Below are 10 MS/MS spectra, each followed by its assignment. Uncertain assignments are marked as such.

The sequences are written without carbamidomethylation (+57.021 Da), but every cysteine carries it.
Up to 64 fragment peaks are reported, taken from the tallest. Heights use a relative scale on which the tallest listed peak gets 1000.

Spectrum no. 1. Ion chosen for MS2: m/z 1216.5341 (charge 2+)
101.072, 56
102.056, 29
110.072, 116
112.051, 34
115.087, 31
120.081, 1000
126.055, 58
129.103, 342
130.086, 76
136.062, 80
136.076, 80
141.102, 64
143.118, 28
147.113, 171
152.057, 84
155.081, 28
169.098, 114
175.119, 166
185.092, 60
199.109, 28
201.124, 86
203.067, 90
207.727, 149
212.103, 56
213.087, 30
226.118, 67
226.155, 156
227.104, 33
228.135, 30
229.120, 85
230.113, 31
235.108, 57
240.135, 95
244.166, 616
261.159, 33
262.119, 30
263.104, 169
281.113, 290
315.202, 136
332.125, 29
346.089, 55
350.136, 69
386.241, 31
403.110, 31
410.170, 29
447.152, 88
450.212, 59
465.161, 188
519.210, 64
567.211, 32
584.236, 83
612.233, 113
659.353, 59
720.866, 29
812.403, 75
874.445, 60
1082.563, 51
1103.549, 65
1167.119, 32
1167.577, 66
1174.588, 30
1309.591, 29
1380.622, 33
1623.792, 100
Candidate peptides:
* SDFDFVPSHQATQSQGS(ph)FAAPK, likely
* SDFDFVPSHQATQS(ph)QGSFAAPK, long shot
Same sequence; the site is what is uncertain.
Peak annotations (best match):
101.072, 56 [Q immonium]
102.056, 29 [?]
110.072, 116 [H immonium]
112.051, 34 [?]
115.087, 31 [?]
120.081, 1000 [F immonium]
126.055, 58 [?]
129.103, 342 [y1-H2O]
130.086, 76 [y1-NH3]
136.062, 80 [?]
136.076, 80 [?]
141.102, 64 [internal AP-CO]
143.118, 28 [?]
147.113, 171 [y1]
152.057, 84 [?]
155.081, 28 [?]
169.098, 114 [internal AP]
175.119, 166 [?]
185.092, 60 [internal PS]
199.109, 28 [?]
201.124, 86 [?]
203.067, 90 [b2]
207.727, 149 [?]
212.103, 56 [internal TQ-H2O]
213.087, 30 [?]
226.118, 67 [?]
226.155, 156 [y2-H2O]
227.104, 33 [?]
228.135, 30 [?]
229.120, 85 [?]
230.113, 31 [internal TQ]
235.108, 57 [internal DF-CO]
240.135, 95 [internal AAP]
244.166, 616 [y2]
261.159, 33 [?]
262.119, 30 [?]
263.104, 169 [internal DF]
281.113, 290 [?]
315.202, 136 [y3]
332.125, 29 [b3-H2O]
346.089, 55 [?]
350.136, 69 [b3]
386.241, 31 [y4]
403.110, 31 [?]
410.170, 29 [internal FDF]
447.152, 88 [b4-H2O]
450.212, 59 [internal PSHQ]
465.161, 188 [b4]
519.210, 64 [?]
567.211, 32 [?]
584.236, 83 [a5]
612.233, 113 [b5]
659.353, 59 [y7-H3PO4]
720.866, 29 [?]
812.403, 75 [y16-H3PO4²⁺]
874.445, 60 [y9-H3PO4]
1082.563, 51 [?]
1103.549, 65 [y11-H3PO4]
1167.119, 32 [?]
1167.577, 66 [?]
1174.588, 30 [y12-H3PO4]
1309.591, 29 [?]
1380.622, 33 [?]
1623.792, 100 [y16-H3PO4]

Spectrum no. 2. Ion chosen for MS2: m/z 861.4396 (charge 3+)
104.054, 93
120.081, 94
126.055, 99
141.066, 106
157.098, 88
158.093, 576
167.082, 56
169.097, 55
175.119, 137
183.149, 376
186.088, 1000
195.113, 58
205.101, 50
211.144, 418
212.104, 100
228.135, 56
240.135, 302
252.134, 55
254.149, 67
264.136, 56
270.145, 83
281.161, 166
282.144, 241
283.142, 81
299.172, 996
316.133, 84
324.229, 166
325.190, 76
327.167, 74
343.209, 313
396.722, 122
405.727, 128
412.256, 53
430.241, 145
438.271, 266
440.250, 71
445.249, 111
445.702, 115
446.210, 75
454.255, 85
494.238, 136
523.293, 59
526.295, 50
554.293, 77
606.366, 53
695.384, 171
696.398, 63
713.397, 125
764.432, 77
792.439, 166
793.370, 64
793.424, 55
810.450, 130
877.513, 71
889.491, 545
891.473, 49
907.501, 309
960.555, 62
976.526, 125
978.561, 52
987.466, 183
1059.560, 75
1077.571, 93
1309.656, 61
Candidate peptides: unknown

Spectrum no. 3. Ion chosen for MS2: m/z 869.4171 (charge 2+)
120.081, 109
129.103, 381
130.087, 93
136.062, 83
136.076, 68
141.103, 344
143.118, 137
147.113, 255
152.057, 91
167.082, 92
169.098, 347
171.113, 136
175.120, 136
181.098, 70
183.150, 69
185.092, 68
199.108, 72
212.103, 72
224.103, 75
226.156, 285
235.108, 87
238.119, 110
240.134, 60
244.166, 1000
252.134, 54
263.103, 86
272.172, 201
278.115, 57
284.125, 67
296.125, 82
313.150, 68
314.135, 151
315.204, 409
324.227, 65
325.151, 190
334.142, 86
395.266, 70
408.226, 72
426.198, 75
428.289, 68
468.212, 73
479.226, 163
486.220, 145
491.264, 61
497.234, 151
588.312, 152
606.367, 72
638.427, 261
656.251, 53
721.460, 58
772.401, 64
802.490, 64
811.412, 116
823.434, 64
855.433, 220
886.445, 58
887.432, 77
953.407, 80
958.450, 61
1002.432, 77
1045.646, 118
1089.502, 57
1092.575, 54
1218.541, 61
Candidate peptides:
* APSGTT(ph)PVQT(ph)PLLAPK, likely
* APSGT(ph)TPVQT(ph)PLLAPK, long shot
Same sequence; the site is what is uncertain.
Peak annotations (best match):
120.081, 109 [?]
129.103, 381 [y1-H2O]
130.087, 93 [y1-NH3]
136.062, 83 [?]
136.076, 68 [?]
141.103, 344 [a2]
143.118, 137 [?]
147.113, 255 [y1]
152.057, 91 [?]
167.082, 92 [?]
169.098, 347 [b2]
171.113, 136 [?]
175.120, 136 [?]
181.098, 70 [?]
183.150, 69 [?]
185.092, 68 [?]
199.108, 72 [?]
212.103, 72 [?]
224.103, 75 [?]
226.156, 285 [y2-H2O]
235.108, 87 [?]
238.119, 110 [b3-H2O]
240.134, 60 [?]
244.166, 1000 [y2]
252.134, 54 [?]
263.103, 86 [?]
272.172, 201 [?]
278.115, 57 [?]
284.125, 67 [?]
296.125, 82 [?]
313.150, 68 [b4]
314.135, 151 [?]
315.204, 409 [y3]
324.227, 65 [internal PLL]
325.151, 190 [?]
334.142, 86 [?]
395.266, 70 [internal PLLA]
408.226, 72 [?]
426.198, 75 [?]
428.289, 68 [y4]
468.212, 73 [?]
479.226, 163 [?]
486.220, 145 [?]
491.264, 61 [?]
497.234, 151 [b6-H3PO4]
588.312, 152 [?]
606.367, 72 [?]
638.427, 261 [y6]
656.251, 53 [?]
721.460, 58 [y7-H3PO4]
772.401, 64 [?]
802.490, 64 [?]
811.412, 116 [?]
823.434, 64 [?]
855.433, 220 [?]
886.445, 58 [?]
887.432, 77 [?]
953.407, 80 [?]
958.450, 61 [?]
1002.432, 77 [b10-H3PO4]
1045.646, 118 [y10-H3PO4]
1089.502, 57 [?]
1092.575, 54 [?]
1218.541, 61 [?]

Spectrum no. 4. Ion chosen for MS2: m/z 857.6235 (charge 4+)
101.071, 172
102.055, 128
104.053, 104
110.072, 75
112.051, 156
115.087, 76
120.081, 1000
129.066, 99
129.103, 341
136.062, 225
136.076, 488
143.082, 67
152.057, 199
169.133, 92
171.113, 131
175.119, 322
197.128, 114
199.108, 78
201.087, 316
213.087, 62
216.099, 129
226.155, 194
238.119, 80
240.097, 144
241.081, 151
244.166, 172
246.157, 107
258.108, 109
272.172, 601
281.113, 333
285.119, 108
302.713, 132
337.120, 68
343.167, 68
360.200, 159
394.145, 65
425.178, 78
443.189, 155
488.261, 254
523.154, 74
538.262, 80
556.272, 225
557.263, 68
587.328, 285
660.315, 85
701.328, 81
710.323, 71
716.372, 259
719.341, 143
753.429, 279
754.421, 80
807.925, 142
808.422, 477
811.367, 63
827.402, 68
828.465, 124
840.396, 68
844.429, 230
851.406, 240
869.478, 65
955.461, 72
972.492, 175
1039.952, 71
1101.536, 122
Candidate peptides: none found

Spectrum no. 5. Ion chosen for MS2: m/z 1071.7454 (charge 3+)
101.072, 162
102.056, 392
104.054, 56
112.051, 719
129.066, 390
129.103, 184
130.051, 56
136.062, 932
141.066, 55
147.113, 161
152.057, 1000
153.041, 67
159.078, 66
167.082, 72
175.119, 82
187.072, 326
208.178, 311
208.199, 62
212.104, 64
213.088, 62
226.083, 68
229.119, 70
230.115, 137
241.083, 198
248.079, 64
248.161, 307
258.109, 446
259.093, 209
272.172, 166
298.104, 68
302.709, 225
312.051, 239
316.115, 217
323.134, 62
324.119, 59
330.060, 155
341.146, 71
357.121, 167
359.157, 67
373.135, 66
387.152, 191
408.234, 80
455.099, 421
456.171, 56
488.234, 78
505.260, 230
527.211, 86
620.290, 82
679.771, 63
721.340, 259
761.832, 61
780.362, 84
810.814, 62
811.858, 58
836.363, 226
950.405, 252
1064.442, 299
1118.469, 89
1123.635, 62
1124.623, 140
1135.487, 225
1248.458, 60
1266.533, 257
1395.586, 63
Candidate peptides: unidentified

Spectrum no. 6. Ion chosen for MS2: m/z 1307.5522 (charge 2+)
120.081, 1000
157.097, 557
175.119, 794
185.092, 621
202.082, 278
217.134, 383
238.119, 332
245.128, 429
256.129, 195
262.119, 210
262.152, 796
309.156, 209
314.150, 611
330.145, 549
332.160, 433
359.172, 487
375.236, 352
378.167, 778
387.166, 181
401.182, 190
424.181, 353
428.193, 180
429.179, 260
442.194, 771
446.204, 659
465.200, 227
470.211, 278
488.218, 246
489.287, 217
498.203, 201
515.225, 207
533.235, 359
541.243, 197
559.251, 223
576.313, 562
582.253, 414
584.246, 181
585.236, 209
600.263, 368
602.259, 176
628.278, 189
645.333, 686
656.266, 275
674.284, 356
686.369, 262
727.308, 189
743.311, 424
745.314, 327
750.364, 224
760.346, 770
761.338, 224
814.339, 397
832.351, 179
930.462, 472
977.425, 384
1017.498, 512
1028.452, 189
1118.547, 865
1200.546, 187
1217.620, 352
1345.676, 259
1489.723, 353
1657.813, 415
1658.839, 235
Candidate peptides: no peptide assigned

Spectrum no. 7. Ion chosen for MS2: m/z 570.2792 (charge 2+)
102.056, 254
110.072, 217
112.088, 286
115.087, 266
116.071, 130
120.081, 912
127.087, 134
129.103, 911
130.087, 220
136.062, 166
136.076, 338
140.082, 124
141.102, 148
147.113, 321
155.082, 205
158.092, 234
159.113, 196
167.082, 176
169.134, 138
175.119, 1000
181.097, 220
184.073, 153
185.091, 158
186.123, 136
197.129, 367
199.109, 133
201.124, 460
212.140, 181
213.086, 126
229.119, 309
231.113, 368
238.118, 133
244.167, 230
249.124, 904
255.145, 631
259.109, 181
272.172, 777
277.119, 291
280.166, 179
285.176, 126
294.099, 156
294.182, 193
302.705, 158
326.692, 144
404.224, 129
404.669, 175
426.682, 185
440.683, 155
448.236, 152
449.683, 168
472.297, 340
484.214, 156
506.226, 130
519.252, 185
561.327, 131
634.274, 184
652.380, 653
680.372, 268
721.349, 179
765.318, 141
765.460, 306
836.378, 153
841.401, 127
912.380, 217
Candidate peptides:
* EFIT(ph)PSIPR, near certain
Peak annotations:
102.056, 254 [a1]
110.072, 217 [?]
112.088, 286 [R-NH3 immonium]
115.087, 266 [?]
116.071, 130 [?]
120.081, 912 [F immonium]
127.087, 134 [?]
129.103, 911 [?]
130.087, 220 [?]
136.062, 166 [?]
136.076, 338 [?]
140.082, 124 [?]
141.102, 148 [?]
147.113, 321 [?]
155.082, 205 [?]
158.092, 234 [y1-NH3]
159.113, 196 [?]
167.082, 176 [?]
169.134, 138 [?]
175.119, 1000 [y1]
181.097, 220 [?]
184.073, 153 [?]
185.091, 158 [?]
186.123, 136 [?]
197.129, 367 [?]
199.109, 133 [?]
201.124, 460 [?]
212.140, 181 [?]
213.086, 126 [?]
229.119, 309 [?]
231.113, 368 [?]
238.118, 133 [?]
244.167, 230 [?]
249.124, 904 [a2]
255.145, 631 [y2-NH3]
259.109, 181 [b2-H2O]
272.172, 777 [y2]
277.119, 291 [b2]
280.166, 179 [?]
285.176, 126 [y5²⁺]
294.099, 156 [?]
294.182, 193 [?]
302.705, 158 [?]
326.692, 144 [y6-H3PO4²⁺]
404.224, 129 [?]
404.669, 175 [?]
426.682, 185 [?]
440.683, 155 [?]
448.236, 152 [?]
449.683, 168 [?]
472.297, 340 [?]
484.214, 156 [?]
506.226, 130 [?]
519.252, 185 [?]
561.327, 131 [?]
634.274, 184 [?]
652.380, 653 [y6-H3PO4]
680.372, 268 [?]
721.349, 179 [?]
765.318, 141 [?]
765.460, 306 [y7-H3PO4]
836.378, 153 [?]
841.401, 127 [?]
912.380, 217 [?]

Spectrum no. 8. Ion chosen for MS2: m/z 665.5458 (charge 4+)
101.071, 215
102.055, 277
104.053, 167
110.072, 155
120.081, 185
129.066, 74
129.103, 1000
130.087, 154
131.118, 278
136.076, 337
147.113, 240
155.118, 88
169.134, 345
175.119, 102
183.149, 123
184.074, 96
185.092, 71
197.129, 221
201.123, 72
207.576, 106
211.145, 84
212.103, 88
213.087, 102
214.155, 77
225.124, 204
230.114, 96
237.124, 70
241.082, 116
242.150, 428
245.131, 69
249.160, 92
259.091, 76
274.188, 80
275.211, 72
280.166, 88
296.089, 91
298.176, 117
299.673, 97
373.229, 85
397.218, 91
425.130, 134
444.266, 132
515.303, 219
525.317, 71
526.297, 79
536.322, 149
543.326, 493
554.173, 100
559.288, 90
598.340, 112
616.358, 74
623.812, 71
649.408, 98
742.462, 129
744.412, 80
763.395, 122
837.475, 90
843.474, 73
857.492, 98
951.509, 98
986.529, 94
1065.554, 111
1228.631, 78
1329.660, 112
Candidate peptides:
* KLMAATQEES(ph)DEEMEDAKPNGKK, very likely
Peak annotations:
101.071, 215 [Q immonium]
102.055, 277 [E immonium]
104.053, 167 [M immonium]
110.072, 155 [?]
120.081, 185 [?]
129.066, 74 [?]
129.103, 1000 [y1-H2O]
130.087, 154 [y1-NH3]
131.118, 278 [?]
136.076, 337 [?]
147.113, 240 [y1]
155.118, 88 [?]
169.134, 345 [?]
175.119, 102 [?]
183.149, 123 [?]
184.074, 96 [?]
185.092, 71 [?]
197.129, 221 [?]
201.123, 72 [?]
207.576, 106 [?]
211.145, 84 [?]
212.103, 88 [?]
213.087, 102 [?]
214.155, 77 [?]
225.124, 204 [?]
230.114, 96 [?]
237.124, 70 [?]
241.082, 116 [?]
242.150, 428 [?]
245.131, 69 [?]
249.160, 92 [?]
259.091, 76 [?]
274.188, 80 [?]
275.211, 72 [y2]
280.166, 88 [?]
296.089, 91 [?]
298.176, 117 [?]
299.673, 97 [b6-H2O²⁺]
373.229, 85 [b3]
397.218, 91 [internal KPNG]
425.130, 134 [?]
444.266, 132 [b4]
515.303, 219 [b5]
525.317, 71 [?]
526.297, 79 [y5-NH3]
536.322, 149 [?]
543.326, 493 [y5]
554.173, 100 [?]
559.288, 90 [y10²⁺]
598.340, 112 [b6-H2O]
616.358, 74 [b6]
623.812, 71 [y11²⁺]
649.408, 98 [?]
742.462, 129 [y7]
744.412, 80 [b7]
763.395, 122 [?]
837.475, 90 [?]
843.474, 73 [?]
857.492, 98 [y8]
951.509, 98 [?]
986.529, 94 [y9]
1065.554, 111 [?]
1228.631, 78 [?]
1329.660, 112 [?]

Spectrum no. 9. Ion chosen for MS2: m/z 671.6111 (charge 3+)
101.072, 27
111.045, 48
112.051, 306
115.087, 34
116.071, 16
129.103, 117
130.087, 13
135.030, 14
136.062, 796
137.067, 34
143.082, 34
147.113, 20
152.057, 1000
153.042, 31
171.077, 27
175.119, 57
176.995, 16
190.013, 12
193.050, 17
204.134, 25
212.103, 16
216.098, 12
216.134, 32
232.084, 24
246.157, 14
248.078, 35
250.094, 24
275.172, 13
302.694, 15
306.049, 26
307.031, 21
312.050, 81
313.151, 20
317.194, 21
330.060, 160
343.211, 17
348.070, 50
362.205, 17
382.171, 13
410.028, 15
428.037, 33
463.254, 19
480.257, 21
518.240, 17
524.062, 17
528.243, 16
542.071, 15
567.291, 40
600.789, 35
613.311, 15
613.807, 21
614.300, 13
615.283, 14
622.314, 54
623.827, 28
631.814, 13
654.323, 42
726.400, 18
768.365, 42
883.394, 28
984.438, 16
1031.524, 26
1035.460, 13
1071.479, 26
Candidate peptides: not identified

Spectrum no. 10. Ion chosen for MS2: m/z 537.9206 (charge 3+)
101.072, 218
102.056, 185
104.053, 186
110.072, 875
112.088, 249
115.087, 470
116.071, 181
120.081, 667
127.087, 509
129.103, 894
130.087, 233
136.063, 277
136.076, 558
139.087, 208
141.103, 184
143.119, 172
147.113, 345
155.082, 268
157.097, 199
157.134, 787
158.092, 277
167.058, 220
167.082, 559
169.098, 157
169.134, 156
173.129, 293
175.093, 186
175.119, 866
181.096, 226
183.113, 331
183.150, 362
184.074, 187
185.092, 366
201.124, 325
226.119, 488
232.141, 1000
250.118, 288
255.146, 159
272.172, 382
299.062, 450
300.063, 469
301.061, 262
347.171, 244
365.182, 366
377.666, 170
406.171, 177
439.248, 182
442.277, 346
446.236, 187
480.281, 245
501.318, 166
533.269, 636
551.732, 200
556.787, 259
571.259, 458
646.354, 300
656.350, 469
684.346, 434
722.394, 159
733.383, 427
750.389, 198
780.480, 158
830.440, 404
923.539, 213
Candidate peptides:
* S(ph)GSRSNLPSISVDGR, toss-up
* SGSRS(ph)NLPSISVDGR, toss-up
* SGS(ph)RSNLPSISVDGR, long shot
Same sequence; the site is what is uncertain.
Peak annotations (best match):
101.072, 218 [?]
102.056, 185 [?]
104.053, 186 [?]
110.072, 875 [?]
112.088, 249 [R-NH3 immonium]
115.087, 470 [?]
116.071, 181 [?]
120.081, 667 [?]
127.087, 509 [?]
129.103, 894 [?]
130.087, 233 [?]
136.063, 277 [?]
136.076, 558 [?]
139.087, 208 [?]
141.103, 184 [?]
143.119, 172 [?]
147.113, 345 [?]
155.082, 268 [?]
157.097, 199 [?]
157.134, 787 [?]
158.092, 277 [y1-NH3]
167.058, 220 [?]
167.082, 559 [?]
169.098, 157 [?]
169.134, 156 [?]
173.129, 293 [?]
175.093, 186 [?]
175.119, 866 [y1]
181.096, 226 [?]
183.113, 331 [?]
183.150, 362 [?]
184.074, 187 [?]
185.092, 366 [?]
201.124, 325 [?]
226.119, 488 [?]
232.141, 1000 [y2]
250.118, 288 [?]
255.146, 159 [?]
272.172, 382 [?]
299.062, 450 [?]
300.063, 469 [?]
301.061, 262 [?]
347.171, 244 [y3]
365.182, 366 [?]
377.666, 170 [?]
406.171, 177 [?]
439.248, 182 [?]
442.277, 346 [?]
446.236, 187 [y4]
480.281, 245 [?]
501.318, 166 [?]
533.269, 636 [y5]
551.732, 200 [?]
556.787, 259 [?]
571.259, 458 [b6-H3PO4]
646.354, 300 [y6]
656.350, 469 [?]
684.346, 434 [b7-H3PO4]
722.394, 159 [?]
733.383, 427 [y7]
750.389, 198 [?]
780.480, 158 [?]
830.440, 404 [y8]
923.539, 213 [?]

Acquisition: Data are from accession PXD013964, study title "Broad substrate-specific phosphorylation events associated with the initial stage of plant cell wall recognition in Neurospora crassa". The biological material was derived from Neurospora crassa. The mass spectrometer used for acquisition was Q Exactive.